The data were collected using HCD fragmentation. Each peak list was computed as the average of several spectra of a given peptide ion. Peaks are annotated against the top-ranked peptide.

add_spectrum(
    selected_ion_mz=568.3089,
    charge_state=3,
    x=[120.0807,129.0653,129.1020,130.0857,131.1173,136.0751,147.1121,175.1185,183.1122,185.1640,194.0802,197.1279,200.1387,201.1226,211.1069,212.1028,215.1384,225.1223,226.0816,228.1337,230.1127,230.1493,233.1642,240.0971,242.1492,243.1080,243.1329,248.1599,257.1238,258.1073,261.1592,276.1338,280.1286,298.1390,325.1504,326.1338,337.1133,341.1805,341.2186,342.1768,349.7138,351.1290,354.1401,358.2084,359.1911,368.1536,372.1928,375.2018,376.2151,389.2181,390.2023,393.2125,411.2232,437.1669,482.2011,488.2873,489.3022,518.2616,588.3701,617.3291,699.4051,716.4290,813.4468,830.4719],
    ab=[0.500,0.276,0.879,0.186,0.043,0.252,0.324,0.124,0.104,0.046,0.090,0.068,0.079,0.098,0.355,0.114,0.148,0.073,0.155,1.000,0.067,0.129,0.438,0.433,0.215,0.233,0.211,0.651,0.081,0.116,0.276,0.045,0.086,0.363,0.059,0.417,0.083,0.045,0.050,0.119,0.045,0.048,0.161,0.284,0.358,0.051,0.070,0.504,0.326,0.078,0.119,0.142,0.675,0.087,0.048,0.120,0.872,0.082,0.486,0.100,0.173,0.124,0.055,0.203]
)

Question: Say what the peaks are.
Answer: y1 (147.11); y2 (248.16); y3 (376.22); y4 (489.30); y5 (588.37); y6 (716.43); y7 (830.47); b2 (228.13); b3 (375.20); b4 (488.29); b5 (617.33); y1-H2O (129.10); y1-NH3 (130.09); y2-H2O (230.15); y3-H2O (358.21); y3-NH3 (359.19); y6-NH3 (699.41); y6-H2O++ (349.71); y7-NH3 (813.45); b2-NH3 (211.11); a2 (200.14); internal QT-H2O (212.10); internal LE-CO (215.14); internal LE-H2O (225.12); internal QT (230.11); internal FL-CO (233.16); internal EQ-H2O (240.10); internal LQ (242.15); internal QN (243.11); internal LE (243.13); internal QQ (257.12); internal EQ (258.11); internal FL (261.16); internal QF (276.13); internal QVL (341.22); internal NQV (342.18); internal FLE-H2O (372.19); internal QFL (389.22); internal FLE (390.20); internal QFLE (518.26); imm. F (120.08)

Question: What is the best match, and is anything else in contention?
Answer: VQFLEQQNQVLQTK, 0.99

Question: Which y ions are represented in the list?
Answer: y1, y2, y3, y4, y5, y6 and y7.

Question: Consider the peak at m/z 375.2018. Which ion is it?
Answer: mz=375.2018; ion=b3; description=the first 3 residues (VQF), charge 1+

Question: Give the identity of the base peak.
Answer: The ion observed at m/z 228.1337 is b2. It represents the first 2 residues (VQ), charge 1+.

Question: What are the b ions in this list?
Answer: b2, b3, b4 and b5.